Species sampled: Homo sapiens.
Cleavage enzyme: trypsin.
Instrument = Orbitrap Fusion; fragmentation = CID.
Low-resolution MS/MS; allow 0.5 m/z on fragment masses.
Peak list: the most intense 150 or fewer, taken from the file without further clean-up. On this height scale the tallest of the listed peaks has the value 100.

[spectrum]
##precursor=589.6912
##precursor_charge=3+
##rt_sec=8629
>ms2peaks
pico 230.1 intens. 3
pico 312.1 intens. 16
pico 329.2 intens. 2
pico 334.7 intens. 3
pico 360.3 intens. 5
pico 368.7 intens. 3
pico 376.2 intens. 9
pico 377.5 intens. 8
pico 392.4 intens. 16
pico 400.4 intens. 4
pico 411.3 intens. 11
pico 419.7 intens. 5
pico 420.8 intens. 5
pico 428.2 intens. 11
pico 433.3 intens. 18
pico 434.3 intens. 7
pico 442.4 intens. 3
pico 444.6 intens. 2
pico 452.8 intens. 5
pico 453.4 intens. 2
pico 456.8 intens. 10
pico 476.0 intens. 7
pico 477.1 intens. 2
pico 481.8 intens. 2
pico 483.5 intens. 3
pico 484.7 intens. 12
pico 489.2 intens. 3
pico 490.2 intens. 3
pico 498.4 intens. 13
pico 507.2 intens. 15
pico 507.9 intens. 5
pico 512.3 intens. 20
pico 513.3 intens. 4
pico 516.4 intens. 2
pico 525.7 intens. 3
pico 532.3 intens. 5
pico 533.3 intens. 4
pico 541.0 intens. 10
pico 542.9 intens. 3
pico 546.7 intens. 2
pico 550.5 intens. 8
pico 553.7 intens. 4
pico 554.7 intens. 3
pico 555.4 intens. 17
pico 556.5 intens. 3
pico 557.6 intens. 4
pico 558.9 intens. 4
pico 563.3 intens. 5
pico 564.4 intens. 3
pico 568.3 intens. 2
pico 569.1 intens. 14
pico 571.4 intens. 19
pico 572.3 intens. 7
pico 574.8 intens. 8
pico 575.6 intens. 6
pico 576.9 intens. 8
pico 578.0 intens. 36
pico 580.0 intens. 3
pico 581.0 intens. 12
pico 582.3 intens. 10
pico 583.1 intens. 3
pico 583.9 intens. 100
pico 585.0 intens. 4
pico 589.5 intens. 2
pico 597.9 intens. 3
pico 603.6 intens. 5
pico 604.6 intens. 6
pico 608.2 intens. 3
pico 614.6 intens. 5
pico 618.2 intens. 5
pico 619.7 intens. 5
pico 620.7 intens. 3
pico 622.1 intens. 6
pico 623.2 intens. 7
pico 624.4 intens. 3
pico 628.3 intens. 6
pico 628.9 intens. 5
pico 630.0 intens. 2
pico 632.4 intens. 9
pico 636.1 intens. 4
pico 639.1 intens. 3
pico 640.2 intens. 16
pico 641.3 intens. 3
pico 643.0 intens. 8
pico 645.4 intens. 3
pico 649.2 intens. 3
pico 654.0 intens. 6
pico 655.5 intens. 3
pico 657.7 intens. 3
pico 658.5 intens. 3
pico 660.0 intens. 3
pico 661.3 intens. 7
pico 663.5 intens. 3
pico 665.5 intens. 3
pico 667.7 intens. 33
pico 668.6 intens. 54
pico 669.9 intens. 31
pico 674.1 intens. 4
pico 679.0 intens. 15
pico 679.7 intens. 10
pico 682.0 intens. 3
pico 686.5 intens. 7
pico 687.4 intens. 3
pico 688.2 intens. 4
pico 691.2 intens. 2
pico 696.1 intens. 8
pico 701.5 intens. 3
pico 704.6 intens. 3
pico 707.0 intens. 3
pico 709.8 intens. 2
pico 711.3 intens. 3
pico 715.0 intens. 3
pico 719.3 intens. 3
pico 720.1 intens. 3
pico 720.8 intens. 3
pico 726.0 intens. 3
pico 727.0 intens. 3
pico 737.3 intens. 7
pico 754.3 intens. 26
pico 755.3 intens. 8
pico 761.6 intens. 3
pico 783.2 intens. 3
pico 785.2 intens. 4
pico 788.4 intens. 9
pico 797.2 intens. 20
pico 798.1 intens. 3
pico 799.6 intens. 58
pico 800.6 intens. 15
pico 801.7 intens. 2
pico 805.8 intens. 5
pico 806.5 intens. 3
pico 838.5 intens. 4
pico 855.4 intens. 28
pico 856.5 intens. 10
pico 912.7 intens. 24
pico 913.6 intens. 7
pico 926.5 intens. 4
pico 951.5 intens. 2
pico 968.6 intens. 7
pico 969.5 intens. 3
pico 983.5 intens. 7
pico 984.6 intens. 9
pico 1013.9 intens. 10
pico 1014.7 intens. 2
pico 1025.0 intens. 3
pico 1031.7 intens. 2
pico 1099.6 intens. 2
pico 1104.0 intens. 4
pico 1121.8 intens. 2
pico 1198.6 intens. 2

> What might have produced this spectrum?
[TMT6plex]-VIILMLTNQTVHR
Probability correct: 0.99
Runners-up: none in contention

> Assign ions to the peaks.
312.1 y2, 329.2 b1, 411.3 y3, 428.2 y7^2, 442.4 b2, 456.8 b6^2, 484.7 y8^2, 498.4 b7-H2O^2, 512.3 y4, 513.3 y4+i, 550.5 y9^2, 555.4 b3, 556.5 b3+i, 583.9 precursor-H2O^3, 640.2 y5, 641.3 y5+i, 668.6 b4, 669.9 b10-H2O^2, 679.0 b10^2, 754.3 y6, 755.3 y6+i, 797.2 b12^2, 799.6 b5, 800.6 b5+i, 855.4 y7, 856.5 y7+i, 912.7 b6, 913.6 b6+i, 968.6 y8, 969.5 y8+i, 1099.6 y9

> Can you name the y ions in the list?
y2, y3, y4, y5, y6, y7, y8 and y9.

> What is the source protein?
Nuclear pore complex protein Nup160 (NUP160, Q12769), residues 151 to 163.

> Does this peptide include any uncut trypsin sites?
Missed sites: 0.